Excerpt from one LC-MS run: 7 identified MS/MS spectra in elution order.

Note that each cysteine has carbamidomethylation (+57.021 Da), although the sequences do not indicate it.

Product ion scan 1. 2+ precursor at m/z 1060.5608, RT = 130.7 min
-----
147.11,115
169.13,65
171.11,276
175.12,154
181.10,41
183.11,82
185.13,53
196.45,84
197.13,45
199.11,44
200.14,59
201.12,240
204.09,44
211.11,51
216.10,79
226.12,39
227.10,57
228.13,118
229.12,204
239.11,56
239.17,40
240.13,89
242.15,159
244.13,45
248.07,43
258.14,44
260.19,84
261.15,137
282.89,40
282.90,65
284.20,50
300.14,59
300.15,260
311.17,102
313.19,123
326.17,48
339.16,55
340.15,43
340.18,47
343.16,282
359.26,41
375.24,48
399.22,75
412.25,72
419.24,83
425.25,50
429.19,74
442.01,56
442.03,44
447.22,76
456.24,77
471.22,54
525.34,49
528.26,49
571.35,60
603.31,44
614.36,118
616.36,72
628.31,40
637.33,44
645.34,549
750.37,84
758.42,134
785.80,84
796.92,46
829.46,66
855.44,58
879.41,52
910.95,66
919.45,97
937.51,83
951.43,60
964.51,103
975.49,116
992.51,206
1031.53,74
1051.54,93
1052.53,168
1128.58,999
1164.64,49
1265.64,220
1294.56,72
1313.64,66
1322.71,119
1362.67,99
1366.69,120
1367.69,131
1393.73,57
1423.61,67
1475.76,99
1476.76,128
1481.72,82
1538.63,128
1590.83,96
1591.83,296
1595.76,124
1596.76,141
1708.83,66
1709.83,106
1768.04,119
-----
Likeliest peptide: VAIQLNDTHPAMAIPELMR
How sure: good
Also possible: nothing close
Modifications: none
Formula: C92H154N26O27S2
Monoisotopic mass: 2119.0918 Da
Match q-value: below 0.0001
Peak labels: [(171.11, "b(2)"), (175.12, "y(1)"), (284.20, "b(3)"), (300.14, "internal PAM"), (313.19, "internal AIQ"), (340.18, "internal IPE"), (343.16, "internal LND"), (412.25, "b(4)"), (419.24, "y(3)"), (471.22, "internal QLND"), (525.34, "b(5)"), (628.31, "y(5)-NH3"), (645.34, "y(5)"), (758.42, "y(6)"), (829.46, "y(7)"), (964.51, "a(9)"), (975.49, "y(17)++"), (992.51, "b(9)"), (1031.53, "y(9)"), (1051.54, "p-H2O++"), (1128.58, "y(10)"), (1265.64, "y(11)"), (1362.67, "b(13)"), (1366.69, "y(12)"), (1367.69, "y(12) iso1"), (1475.76, "b(14)"), (1476.76, "b(14) iso1"), (1481.72, "y(13)"), (1595.76, "y(14)"), (1596.76, "y(14) iso1"), (1708.83, "y(15)"), (1709.83, "y(15) iso1")]

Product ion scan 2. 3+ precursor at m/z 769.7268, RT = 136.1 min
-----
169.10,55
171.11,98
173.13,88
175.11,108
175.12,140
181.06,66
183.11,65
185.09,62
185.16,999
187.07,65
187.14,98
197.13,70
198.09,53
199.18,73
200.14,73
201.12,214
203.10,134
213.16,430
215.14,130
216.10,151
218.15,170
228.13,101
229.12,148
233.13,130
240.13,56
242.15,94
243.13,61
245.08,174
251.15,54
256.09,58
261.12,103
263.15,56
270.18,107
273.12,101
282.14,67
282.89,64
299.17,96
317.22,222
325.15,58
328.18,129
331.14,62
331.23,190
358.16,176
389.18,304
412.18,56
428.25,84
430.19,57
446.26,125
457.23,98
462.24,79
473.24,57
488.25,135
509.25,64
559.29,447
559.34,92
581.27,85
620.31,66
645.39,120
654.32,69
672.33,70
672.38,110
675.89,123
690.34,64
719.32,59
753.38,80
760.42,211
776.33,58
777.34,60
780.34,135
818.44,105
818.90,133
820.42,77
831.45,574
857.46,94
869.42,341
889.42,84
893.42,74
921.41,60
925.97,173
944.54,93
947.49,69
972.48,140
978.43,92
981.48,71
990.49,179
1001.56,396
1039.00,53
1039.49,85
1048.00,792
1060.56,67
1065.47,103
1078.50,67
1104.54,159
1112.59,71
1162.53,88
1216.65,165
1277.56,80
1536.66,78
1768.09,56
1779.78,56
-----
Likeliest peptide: VLDELTMSRSDLEMQIEGLK
How sure: firm
Also possible: nothing close
Modifications: none
Formula: C97H167N25O35S2
Monoisotopic mass: 2306.1498 Da
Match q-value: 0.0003
Protein: Keratin, type I cytoskeletal 13-like (LOC115575999, A0A671WEC4)
Peak labels: [(185.16, "a(2)"), (213.16, "b(2)"), (317.22, "y(3)"), (328.18, "b(3)"), (358.16, "internal LDE"), (428.25, "y(4)-H2O"), (446.26, "y(4)"), (457.23, "b(4)"), (559.34, "y(5)"), (672.33, "b(12)-NH3++"), (753.38, "y(13)++"), (818.44, "y(7)"), (818.90, "y(14)++"), (869.42, "y(15)++"), (889.42, "b(8)"), (925.97, "y(16)++"), (947.49, "y(8)"), (981.48, "y(17)-H2O++"), (990.49, "y(17)++"), (1039.00, "y(18)-H2O++"), (1039.49, "y(18)-NH3++"), (1048.00, "y(18)++"), (1060.56, "y(9)"), (1104.54, "y(19)++")]

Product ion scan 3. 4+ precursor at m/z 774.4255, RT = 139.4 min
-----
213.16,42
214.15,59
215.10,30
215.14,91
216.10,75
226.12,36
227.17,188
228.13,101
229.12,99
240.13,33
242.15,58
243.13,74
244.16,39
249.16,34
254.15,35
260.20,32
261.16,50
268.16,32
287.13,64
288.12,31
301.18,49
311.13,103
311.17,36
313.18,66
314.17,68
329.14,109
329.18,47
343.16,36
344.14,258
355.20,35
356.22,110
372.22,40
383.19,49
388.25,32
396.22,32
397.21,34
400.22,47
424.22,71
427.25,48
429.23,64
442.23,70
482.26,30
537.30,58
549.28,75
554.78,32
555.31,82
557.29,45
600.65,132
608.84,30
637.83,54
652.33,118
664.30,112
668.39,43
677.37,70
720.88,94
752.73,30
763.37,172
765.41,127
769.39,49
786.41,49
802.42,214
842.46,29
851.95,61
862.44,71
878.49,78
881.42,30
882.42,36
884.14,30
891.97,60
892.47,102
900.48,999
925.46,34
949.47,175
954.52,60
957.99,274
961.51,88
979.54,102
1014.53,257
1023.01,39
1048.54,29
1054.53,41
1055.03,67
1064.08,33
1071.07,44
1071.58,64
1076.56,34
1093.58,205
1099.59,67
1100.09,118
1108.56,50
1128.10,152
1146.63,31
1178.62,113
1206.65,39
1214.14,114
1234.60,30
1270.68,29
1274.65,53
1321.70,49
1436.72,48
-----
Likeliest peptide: LLEAQIATGGIIDPVYSHRVPVQVAYER
How sure: firm
Also possible: nothing close
Modifications: none
Formula: C140H224N38O41
Monoisotopic mass: 3093.6611 Da
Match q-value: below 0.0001
Protein: Epiplakin 1 (EPPK1, A0A671YTV5)
Peak labels: [(214.15, "internal QI-CO"), (215.14, "internal LE-CO"), (216.10, "internal TGG"), (227.17, "b(2)"), (228.13, "internal VQ"), (229.12, "internal ID"), (242.15, "internal QI"), (243.13, "internal LE"), (287.13, "y(2)-NH3"), (311.13, "internal EAQ-H2O"), (313.18, "internal AQI"), (314.17, "internal LEA"), (329.14, "internal EAQ"), (329.18, "internal TGGI"), (356.22, "b(3)"), (424.22, "y(7)-NH3++"), (427.25, "b(4)"), (442.23, "internal LEAQ"), (537.30, "b(5)-H2O"), (555.31, "b(5)"), (600.65, "y(15)+++"), (608.84, "y(10)++"), (668.39, "b(6)"), (677.37, "y(11)++"), (720.88, "y(12)++"), (802.42, "y(13)++"), (851.95, "y(14)++"), (891.97, "y(15)-NH3++"), (892.47, "y(15)-NH3++ iso1"), (900.48, "y(15)++"), (949.47, "y(16)-NH3++"), (954.52, "b(10)"), (957.99, "y(16)++"), (961.51, "y(8)"), (1014.53, "y(17)++"), (1071.07, "y(18)++"), (1071.58, "y(18)++ iso1"), (1099.59, "y(19)++"), (1100.09, "y(19)++ iso1"), (1128.10, "y(20)++"), (1178.62, "y(21)++"), (1214.14, "y(22)++"), (1270.68, "y(23)++")]

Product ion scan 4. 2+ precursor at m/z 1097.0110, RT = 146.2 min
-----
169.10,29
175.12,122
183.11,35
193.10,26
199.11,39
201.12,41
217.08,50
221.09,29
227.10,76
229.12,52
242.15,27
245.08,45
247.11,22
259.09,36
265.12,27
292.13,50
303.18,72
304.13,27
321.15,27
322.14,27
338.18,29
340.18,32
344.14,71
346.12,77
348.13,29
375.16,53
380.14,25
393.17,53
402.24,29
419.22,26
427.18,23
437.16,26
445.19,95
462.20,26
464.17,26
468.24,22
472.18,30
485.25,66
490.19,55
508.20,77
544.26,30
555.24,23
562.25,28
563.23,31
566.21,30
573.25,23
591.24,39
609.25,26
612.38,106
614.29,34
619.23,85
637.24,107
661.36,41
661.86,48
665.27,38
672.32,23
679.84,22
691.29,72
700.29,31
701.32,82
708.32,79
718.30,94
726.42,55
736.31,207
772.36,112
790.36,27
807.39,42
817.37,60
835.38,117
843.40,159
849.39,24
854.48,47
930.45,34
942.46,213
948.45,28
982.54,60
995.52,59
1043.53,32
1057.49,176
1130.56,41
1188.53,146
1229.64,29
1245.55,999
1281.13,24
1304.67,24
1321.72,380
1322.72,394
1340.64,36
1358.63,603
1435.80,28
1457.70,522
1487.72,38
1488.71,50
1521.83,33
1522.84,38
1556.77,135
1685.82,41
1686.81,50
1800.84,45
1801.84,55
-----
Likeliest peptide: AGYTDEVVIGMDVAASEFYR
How sure: firm
Also possible: nothing close
Modifications: none
Formula: C97H145N23O33S
Monoisotopic mass: 2192.0096 Da
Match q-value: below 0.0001
Protein: phosphopyruvate hydratase (eno1b, A0A671XLB5)
Peak labels: [(175.12, "y(1)"), (193.10, "internal GY-CO"), (201.12, "internal EV-CO"), (217.08, "internal TD"), (221.09, "internal GY"), (229.12, "internal EV"), (242.15, "internal VAA"), (245.08, "internal DE"), (247.11, "internal YT-H2O"), (265.12, "internal YT"), (292.13, "b(3)"), (304.13, "internal GYT-H2O"), (321.15, "y(2)-NH3"), (322.14, "internal GYT"), (338.18, "y(2)"), (344.14, "internal DEV"), (346.12, "internal TDE"), (375.16, "b(4)-H2O"), (380.14, "internal YTD"), (393.17, "b(4)"), (437.16, "internal GYTD"), (445.19, "internal TDEV"), (485.25, "y(3)"), (490.19, "b(5)-H2O"), (508.20, "b(5)"), (609.25, "a(6)"), (614.29, "y(4)"), (619.23, "b(6)-H2O"), (637.24, "b(6)"), (701.32, "y(5)"), (708.32, "a(7)"), (718.30, "b(7)-H2O"), (736.31, "b(7)"), (772.36, "y(6)"), (807.39, "a(8)"), (817.37, "b(8)-H2O"), (835.38, "b(8)"), (843.40, "y(7)"), (930.45, "b(9)-H2O"), (942.46, "y(8)"), (948.45, "b(9)"), (1057.49, "y(9)"), (1188.53, "y(10)"), (1245.55, "y(11)"), (1358.63, "y(12)"), (1457.70, "y(13)"), (1556.77, "y(14)"), (1685.82, "y(15)"), (1686.81, "y(15) iso1"), (1800.84, "y(16)"), (1801.84, "y(16) iso1")]
Apparently also in the isolation window: KLDLDNSGSLSVEEFMSLPELQQNPLVQR (3+), giving y(2) 303.18, y(3) 402.24, y(5) 612.38, y(6) 726.42, y(7) 854.48, y(8) 982.54, b(10) 1043.53, b(11) 1130.56, y(11) 1321.72, b(14) 1487.72, y(13) 1521.83

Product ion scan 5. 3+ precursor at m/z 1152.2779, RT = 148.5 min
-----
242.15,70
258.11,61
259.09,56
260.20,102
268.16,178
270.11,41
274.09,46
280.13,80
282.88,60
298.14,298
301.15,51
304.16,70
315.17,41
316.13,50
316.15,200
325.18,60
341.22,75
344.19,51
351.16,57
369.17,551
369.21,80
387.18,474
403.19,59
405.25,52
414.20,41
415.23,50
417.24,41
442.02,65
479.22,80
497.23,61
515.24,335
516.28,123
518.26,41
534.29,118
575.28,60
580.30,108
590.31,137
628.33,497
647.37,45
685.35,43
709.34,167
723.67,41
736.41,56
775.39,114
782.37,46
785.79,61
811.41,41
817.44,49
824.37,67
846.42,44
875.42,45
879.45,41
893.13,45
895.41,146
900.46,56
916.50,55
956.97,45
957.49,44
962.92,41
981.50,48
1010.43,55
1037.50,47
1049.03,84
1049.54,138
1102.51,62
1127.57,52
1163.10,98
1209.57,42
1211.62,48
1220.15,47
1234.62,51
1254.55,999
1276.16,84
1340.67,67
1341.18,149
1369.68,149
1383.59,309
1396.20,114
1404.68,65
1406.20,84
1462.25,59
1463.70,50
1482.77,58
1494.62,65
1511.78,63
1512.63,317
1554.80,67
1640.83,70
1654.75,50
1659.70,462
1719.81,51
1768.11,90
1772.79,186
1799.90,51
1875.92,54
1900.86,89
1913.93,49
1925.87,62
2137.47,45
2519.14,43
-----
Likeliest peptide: LTAFTIQENLNLALNSASAIGCHVVNIGASDLK
How sure: good
Also possible: nothing close
Modifications: only the fixed ones
Formula: C150H248N42O49S
Monoisotopic mass: 3453.7926 Da
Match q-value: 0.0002
Protein: Plastin-3 (PLS3, A0A671X3I5)
Peak labels: [(260.20, "y(2)"), (268.16, "b(3)-H2O"), (415.23, "b(4)-H2O"), (516.28, "b(5)-H2O"), (534.29, "b(5)"), (590.31, "y(6)"), (647.37, "b(6)"), (685.35, "y(13)++"), (817.44, "y(8)"), (916.50, "y(9)"), (956.97, "y(19)++"), (1049.03, "y(21)++"), (1049.54, "y(21)++ iso1"), (1276.16, "y(25)++"), (1340.67, "y(26)++"), (1341.18, "y(26)++ iso1"), (1369.68, "y(13)"), (1396.20, "y(27)-NH3++"), (1482.77, "y(14)"), (1511.78, "y(29)++"), (1640.83, "y(16)")]

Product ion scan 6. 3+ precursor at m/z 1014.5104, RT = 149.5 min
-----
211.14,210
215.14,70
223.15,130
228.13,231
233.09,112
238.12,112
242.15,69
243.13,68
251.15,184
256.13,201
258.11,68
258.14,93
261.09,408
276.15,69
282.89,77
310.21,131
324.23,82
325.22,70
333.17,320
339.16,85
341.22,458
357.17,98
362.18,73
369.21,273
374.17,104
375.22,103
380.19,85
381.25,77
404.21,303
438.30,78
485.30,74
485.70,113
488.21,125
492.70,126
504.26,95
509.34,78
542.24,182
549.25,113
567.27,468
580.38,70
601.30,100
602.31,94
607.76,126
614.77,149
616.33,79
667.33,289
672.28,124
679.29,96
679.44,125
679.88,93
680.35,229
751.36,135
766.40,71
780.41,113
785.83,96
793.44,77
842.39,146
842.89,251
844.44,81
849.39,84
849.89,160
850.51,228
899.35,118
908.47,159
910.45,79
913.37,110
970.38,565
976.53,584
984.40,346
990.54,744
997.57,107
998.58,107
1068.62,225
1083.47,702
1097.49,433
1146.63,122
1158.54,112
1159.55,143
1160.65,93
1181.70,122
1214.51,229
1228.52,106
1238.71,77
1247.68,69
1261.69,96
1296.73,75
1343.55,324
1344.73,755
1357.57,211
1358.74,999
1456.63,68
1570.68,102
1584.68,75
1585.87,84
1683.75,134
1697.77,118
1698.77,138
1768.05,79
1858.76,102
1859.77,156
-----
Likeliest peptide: HLEGMSDEAIMELNLPTGIPILYELDK
How sure: firm
Also possible: nothing close
Modifications: none
Formula: C135H217N31O44S2
Monoisotopic mass: 3040.5137 Da
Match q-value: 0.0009
Protein: Phosphoglycerate mutase (LOC115596456, A0A671YQM0)
Peak labels: [(223.15, "a(2)"), (238.12, "internal PTG-H2O"), (251.15, "b(2)"), (256.13, "internal PTG"), (324.23, "internal IPI"), (339.16, "internal ELN-H2O"), (341.22, "internal LNL"), (357.17, "internal ELN"), (362.18, "b(3)-H2O"), (369.21, "internal LPTG"), (374.17, "internal IME"), (375.22, "y(3)"), (380.19, "b(3)"), (381.25, "internal GIPI"), (485.70, "b(9)++"), (488.21, "internal MELN"), (504.26, "y(4)"), (542.24, "b(10)++"), (607.76, "b(11)++"), (616.33, "internal PILYE"), (667.33, "y(5)"), (672.28, "b(12)++"), (679.88, "y(12)++"), (780.41, "y(6)"), (793.44, "y(14)++"), (842.39, "b(15)++"), (842.89, "b(15)++ iso1"), (899.35, "b(8)"), (970.38, "b(9)"), (990.54, "y(8)"), (1083.47, "b(10)"), (1160.65, "y(10)"), (1214.51, "b(11)"), (1261.69, "y(11)"), (1343.55, "b(12)"), (1358.74, "y(12)"), (1456.63, "b(13)"), (1570.68, "b(14)"), (1585.87, "y(14)"), (1683.75, "b(15)")]

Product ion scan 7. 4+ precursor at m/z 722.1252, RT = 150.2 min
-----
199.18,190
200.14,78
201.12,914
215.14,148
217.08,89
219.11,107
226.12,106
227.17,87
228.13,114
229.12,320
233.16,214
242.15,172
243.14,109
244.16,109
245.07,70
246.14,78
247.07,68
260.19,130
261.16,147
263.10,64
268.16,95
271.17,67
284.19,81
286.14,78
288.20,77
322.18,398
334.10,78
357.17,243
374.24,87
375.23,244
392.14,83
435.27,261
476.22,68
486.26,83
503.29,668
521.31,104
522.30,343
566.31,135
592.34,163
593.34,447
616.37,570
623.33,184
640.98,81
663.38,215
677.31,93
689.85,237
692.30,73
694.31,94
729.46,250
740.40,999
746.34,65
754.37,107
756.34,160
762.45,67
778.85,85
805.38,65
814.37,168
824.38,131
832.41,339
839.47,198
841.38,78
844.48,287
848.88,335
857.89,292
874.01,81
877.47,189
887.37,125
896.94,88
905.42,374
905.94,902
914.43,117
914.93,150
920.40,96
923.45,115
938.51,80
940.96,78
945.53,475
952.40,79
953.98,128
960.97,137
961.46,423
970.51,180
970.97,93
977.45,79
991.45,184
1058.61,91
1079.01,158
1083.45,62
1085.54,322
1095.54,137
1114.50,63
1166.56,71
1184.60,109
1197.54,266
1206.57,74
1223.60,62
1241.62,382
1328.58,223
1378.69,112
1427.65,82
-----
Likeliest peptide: IAHIMGPPDQCQHAASIITDLLQSIR
How sure: firm
Also possible: nothing close
Modifications: only the fixed ones
Formula: C124H205N37O38S2
Monoisotopic mass: 2884.4688 Da
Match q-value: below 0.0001
Protein: KH-type splicing regulatory protein (KHSRP, A0A671TKQ4)
Peak labels: [(243.14, "y(4)-H2O++"), (271.17, "y(2)-NH3"), (288.20, "y(2)"), (322.18, "b(3)"), (375.23, "y(3)"), (435.27, "b(4)"), (486.26, "y(4)-NH3"), (503.29, "y(4)"), (566.31, "b(5)"), (616.37, "y(5)"), (623.33, "b(6)"), (729.46, "y(6)"), (778.85, "b(14)++"), (814.37, "b(15)++"), (844.48, "y(7)"), (848.88, "b(16)-H2O++"), (857.89, "b(16)++"), (905.42, "b(17)-H2O++"), (914.43, "b(17)++"), (914.93, "b(17)++ iso1"), (945.53, "y(8)"), (970.97, "b(18)++"), (1058.61, "y(9)"), (1079.01, "b(20)++")]
Apparently also in the isolation window: DLQFGVEHGVDMVFASFIR (3+), giving b(2) 229.12, b(3) 357.17, y(4) 522.30, y(5) 593.34, y(6) 740.40, y(7) 839.47, y(8) 970.51, y(9) 1085.54, y(10) 1184.60, b(11) 1197.54, y(11) 1241.62, b(12) 1328.58, y(12) 1378.69, b(13) 1427.65

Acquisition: Material from Sparus aurata was analysed. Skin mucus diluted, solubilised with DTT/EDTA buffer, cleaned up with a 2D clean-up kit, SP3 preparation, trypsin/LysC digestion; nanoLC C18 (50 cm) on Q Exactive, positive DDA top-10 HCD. The sample was digested using trypsin. Note that the instrument was Q Exactive.